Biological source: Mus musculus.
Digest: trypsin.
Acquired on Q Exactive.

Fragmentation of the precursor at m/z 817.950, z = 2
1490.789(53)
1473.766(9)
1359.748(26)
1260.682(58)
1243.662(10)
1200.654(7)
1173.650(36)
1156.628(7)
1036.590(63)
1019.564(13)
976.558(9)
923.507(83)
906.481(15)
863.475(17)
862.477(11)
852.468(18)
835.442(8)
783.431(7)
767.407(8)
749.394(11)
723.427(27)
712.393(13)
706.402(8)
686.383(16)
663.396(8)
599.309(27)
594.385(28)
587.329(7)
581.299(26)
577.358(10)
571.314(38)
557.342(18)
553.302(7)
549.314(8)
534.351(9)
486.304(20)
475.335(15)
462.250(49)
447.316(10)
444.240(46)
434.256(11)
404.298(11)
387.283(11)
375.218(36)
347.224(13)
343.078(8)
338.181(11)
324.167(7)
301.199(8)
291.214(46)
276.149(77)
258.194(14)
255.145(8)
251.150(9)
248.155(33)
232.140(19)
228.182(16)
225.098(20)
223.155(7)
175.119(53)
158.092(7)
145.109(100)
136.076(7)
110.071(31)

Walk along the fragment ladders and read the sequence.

The precursor's neutral mass is 1633.885 Da, given m/z 817.950 and charge 2+.

y ions, from the C-terminus, starting at water plus a proton (19.018):
y1 175.119: +156.101 = R
y2 447.316: +272.197 = K(+144.10)
y3 594.385: +147.069 = F
y4 723.427: +129.042 = E
y5 852.468: +129.041 = E
y6 923.507: +71.039 = A
y7 1036.590: +113.083 = L/I
y8 1173.650: +137.060 = H
y9 1260.682: +87.032 = S
y10 1359.748: +99.066 = V
Difference between MH+ and the last y ion: 275.14 = M with the terminal +144.10

b series read N-terminus first; origin at a proton (1.007):
b1 276.149: +275.142 = M with the terminal +144.10
b2 375.218: +99.069 = V
b3 462.250: +87.032 = S
b4 599.309: +137.059 = H
b5 712.393: +113.084 = L/I
b6 783.431: +71.038 = A

The matching sequence is [+144.1021]-MVSHLAEEFK[+144.1021]R, which has a calculated mass of 1633.885 Da. Note that the steps do not separate L from I.

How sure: confident
Matched peaks: 175.119 y1, 447.316 y2, 594.385 y3, 723.427 y4, 852.468 y5, 923.507 y6, 1036.590 y7, 1173.650 y8, 587.329 y8++, 1260.682 y9, 1359.748 y10, 276.149 b1, 375.218 b2, 462.250 b3, 599.309 b4, 712.393 b5, 783.431 b6, 158.092 y1-NH3, 577.358 y3-NH3, 706.402 y4-NH3, 835.442 y5-NH3, 906.481 y6-NH3, 1019.564 y7-NH3, 1156.628 y8-NH3, 1243.662 y9-NH3, 444.240 b3-H2O, 581.299 b4-H2O, 248.155 a1, 347.224 a2, 434.256 a3, 571.314 a4, 223.155 internal HL-CO, 225.098 internal SH, 251.150 internal HL, 324.167 internal VSH, 338.181 internal SHL, 549.314 internal EFK[+144.1021], 110.071 immonium H, 145.109 intact tag